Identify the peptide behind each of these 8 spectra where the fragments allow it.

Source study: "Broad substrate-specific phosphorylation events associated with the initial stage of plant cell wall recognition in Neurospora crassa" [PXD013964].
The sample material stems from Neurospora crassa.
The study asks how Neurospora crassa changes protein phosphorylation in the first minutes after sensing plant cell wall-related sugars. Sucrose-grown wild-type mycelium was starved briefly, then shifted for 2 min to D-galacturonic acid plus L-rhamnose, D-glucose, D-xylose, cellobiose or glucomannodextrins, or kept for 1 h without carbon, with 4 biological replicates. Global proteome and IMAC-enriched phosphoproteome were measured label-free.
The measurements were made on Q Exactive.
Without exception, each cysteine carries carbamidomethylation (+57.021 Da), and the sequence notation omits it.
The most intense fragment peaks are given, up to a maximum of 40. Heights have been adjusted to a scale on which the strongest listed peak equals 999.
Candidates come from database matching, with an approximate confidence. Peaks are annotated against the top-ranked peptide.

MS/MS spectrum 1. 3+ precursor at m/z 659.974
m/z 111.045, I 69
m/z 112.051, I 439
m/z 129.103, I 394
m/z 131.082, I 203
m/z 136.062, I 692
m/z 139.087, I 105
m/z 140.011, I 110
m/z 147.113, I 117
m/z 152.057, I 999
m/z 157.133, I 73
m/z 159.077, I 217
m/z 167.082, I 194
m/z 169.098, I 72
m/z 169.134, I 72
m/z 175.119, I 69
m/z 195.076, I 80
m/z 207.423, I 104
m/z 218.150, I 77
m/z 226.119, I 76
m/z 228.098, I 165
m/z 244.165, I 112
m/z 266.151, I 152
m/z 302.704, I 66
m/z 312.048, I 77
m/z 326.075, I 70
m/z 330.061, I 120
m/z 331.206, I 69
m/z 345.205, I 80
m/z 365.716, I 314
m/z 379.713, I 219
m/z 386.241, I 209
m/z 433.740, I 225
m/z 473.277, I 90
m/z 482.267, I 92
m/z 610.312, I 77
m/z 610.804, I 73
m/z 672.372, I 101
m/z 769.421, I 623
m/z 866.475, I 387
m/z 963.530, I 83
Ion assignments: {"y1": 147.113, "y2": 218.150, "y4": 386.241, "y5": 473.277, "y7": 672.372, "y8": 769.421, "y9": 866.475, "y9^2+": 433.740, "y10": 963.530, "y10^2+": 482.267, "b2": 159.077, "b3": 326.075, "y1-H2O": 129.103, "b3-H3PO4": 228.098, "a2": 131.082, "internal-PPA": 266.151}
Peptide call: SAS[Phospho]PVKTPS[Phospho]PPPAQSPAAK (possible); SAS[Phospho]PVKT[Phospho]PSPPPAQSPAAK (unlikely); SASPVKT[Phospho]PS[Phospho]PPPAQSPAAK (unlikely)
The peaks do not settle the modification site.

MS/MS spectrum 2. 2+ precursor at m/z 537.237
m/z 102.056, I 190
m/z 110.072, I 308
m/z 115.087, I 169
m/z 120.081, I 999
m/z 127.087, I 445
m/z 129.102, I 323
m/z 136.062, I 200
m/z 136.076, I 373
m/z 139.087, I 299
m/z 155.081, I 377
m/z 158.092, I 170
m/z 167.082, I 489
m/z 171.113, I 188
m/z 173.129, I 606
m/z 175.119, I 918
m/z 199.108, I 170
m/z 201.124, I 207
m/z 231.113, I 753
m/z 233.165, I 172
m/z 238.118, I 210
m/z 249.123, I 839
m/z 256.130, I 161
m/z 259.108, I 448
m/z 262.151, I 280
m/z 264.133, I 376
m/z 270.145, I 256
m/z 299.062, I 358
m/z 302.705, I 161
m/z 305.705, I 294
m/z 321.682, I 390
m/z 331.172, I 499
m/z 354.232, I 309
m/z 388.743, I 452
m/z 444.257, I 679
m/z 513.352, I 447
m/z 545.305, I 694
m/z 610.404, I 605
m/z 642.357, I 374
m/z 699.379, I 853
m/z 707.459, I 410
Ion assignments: {"y1": 175.119, "y2": 262.151, "y1-NH3": 158.092, "y3-H3PO4": 331.172, "y4-H3PO4": 444.257, "y5-H3PO4": 545.305, "y6-H3PO4": 642.357, "y6-H3PO4^2+": 321.682, "y7-H3PO4": 699.379, "b2-H2O": 259.108, "a1": 102.056, "a2": 249.123, "internal-GP-CO": 127.087, "internal-GP": 155.081, "internal-PT-CO": 171.113, "internal-PT": 199.108, "internal-GPT-H2O": 238.118, "internal-GPT": 256.130, "F immonium": 120.081}
Peptide call: EFGPTLS[Phospho]SR (probable); EFGPTLSS[Phospho]R (unlikely)
The peaks do not settle the modification site.
Calculated mass: 1072.4590 Da

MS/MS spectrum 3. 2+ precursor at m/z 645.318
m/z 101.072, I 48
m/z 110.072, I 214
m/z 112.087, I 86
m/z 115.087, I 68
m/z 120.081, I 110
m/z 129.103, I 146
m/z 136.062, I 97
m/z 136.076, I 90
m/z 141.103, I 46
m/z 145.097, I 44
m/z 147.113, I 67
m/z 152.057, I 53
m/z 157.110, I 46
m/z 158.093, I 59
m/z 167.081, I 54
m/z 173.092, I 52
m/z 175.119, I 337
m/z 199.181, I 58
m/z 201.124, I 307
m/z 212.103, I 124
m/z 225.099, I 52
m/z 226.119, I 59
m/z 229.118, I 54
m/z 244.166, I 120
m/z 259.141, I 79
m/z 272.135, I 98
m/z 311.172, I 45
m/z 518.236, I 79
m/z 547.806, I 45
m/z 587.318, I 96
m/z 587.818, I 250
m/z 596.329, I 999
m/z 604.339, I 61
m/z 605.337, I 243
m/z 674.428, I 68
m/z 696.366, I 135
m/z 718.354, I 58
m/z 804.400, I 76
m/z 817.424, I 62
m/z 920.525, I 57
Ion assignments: {"y1": 175.119, "y6": 674.428, "b2": 272.135, "y1-H2O": 157.110, "y1-NH3": 158.093, "y2-NH3": 259.141, "y8-H3PO4": 920.525, "b4-H3PO4": 518.236, "b6-H3PO4": 718.354, "b7-H3PO4": 817.424, "precursor-H3PO4^2+": 596.329, "internal-SL": 201.124, "R-NH3 immonium": 112.087, "Y immonium": 136.076}
Peptide call: RDYT[Phospho]SLVVTR (probable); RDYTS[Phospho]LVVTR (unlikely)
The peaks do not settle the modification site.
Calculated mass: 1288.6177 Da

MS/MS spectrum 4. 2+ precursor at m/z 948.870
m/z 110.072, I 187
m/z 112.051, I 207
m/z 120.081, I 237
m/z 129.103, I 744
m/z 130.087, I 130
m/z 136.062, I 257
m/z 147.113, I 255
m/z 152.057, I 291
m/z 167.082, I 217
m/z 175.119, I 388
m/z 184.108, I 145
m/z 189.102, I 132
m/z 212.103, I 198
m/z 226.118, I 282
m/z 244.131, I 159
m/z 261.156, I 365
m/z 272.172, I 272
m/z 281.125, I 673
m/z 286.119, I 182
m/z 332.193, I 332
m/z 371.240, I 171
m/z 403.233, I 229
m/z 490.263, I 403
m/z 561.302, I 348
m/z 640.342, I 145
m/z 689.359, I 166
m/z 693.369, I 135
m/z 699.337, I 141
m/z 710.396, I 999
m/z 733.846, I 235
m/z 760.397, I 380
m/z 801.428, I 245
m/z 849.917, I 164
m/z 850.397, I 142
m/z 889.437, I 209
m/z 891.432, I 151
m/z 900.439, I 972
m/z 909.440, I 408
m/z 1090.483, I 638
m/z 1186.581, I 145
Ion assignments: {"y1": 147.113, "y2": 261.156, "y3": 332.193, "y4": 403.233, "y5": 490.263, "y6": 561.302, "y7": 689.359, "y8": 760.397, "y9": 889.437, "y1-H2O": 129.103, "y1-NH3": 130.087, "y2-NH3": 244.131, "y12-H3PO4": 1186.581, "y14-H3PO4^2+": 699.337, "F immonium": 120.081}
Peptide call: FSS[Phospho]PNS[Phospho]DLEAQASAANK (likely); FS[Phospho]SPNS[Phospho]DLEAQASAANK (unlikely)
The peaks do not settle the modification site.

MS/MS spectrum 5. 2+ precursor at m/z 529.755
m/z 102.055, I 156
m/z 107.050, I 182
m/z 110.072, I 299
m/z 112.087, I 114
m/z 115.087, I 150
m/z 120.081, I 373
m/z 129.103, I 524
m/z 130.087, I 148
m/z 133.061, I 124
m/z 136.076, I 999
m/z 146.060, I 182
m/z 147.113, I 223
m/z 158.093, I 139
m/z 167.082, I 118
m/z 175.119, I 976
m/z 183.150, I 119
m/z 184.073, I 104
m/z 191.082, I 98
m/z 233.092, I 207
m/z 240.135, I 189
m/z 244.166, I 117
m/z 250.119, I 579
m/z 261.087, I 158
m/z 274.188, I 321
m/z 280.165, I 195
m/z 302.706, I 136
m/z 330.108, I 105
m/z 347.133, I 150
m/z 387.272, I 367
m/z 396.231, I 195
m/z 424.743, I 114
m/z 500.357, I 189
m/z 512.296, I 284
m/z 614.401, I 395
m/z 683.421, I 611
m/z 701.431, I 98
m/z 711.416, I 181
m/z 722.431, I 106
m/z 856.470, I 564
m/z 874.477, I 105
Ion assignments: {"y1": 175.119, "y2": 274.188, "y3": 387.272, "y4": 500.357, "y5": 614.401, "y1-NH3": 158.093, "y6-H3PO4": 683.421, "b2-NH3": 261.087, "b3-H3PO4": 347.133, "a2": 250.119, "R-NH3 immonium": 112.087, "Y immonium": 136.076}
Peptide call: NYS[Phospho]NLLVR (confident)
Calculated mass: 1057.4958 Da

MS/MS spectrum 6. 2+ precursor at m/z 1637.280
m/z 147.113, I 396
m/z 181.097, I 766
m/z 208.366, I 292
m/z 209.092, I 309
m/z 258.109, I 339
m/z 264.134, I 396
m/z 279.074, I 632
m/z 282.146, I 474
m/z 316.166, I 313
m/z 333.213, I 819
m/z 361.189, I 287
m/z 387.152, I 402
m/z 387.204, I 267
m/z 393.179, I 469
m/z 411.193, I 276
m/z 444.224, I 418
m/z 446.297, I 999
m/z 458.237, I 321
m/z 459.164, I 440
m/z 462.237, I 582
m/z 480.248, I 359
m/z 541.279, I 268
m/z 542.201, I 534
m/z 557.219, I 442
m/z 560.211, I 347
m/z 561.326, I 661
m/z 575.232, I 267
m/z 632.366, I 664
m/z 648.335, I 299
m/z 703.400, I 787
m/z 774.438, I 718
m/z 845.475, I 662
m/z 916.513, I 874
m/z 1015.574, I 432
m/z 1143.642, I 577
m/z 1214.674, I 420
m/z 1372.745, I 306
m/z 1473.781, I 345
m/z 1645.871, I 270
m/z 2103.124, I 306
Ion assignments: no assignments
Peptide call: not identified

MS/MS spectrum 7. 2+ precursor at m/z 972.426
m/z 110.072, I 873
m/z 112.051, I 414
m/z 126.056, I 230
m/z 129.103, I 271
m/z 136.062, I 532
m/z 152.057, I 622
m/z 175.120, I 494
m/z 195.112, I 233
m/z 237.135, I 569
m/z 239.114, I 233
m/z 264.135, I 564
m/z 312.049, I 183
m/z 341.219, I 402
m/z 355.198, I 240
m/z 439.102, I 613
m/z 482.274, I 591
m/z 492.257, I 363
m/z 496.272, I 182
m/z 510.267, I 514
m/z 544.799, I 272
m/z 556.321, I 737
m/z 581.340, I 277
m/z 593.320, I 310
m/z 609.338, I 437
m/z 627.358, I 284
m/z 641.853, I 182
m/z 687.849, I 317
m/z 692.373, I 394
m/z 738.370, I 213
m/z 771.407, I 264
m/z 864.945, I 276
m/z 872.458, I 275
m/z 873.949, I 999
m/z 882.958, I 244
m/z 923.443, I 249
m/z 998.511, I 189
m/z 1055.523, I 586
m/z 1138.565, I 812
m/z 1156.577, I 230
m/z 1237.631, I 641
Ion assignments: no assignments
Peptide call: unidentified

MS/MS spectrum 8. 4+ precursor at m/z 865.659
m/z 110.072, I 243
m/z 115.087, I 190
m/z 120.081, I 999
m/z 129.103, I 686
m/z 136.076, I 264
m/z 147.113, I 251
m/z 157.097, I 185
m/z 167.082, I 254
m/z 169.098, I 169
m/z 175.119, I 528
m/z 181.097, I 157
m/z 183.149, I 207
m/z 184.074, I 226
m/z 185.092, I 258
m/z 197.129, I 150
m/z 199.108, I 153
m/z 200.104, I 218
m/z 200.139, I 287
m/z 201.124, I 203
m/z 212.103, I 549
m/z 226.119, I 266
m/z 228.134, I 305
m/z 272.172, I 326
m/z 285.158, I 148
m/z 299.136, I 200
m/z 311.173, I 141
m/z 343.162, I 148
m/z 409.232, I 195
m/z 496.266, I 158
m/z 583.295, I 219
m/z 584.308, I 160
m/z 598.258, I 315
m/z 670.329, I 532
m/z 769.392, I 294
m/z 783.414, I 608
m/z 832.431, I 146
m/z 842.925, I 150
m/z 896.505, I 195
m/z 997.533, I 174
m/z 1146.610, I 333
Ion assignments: no assignments
Peptide call: unassigned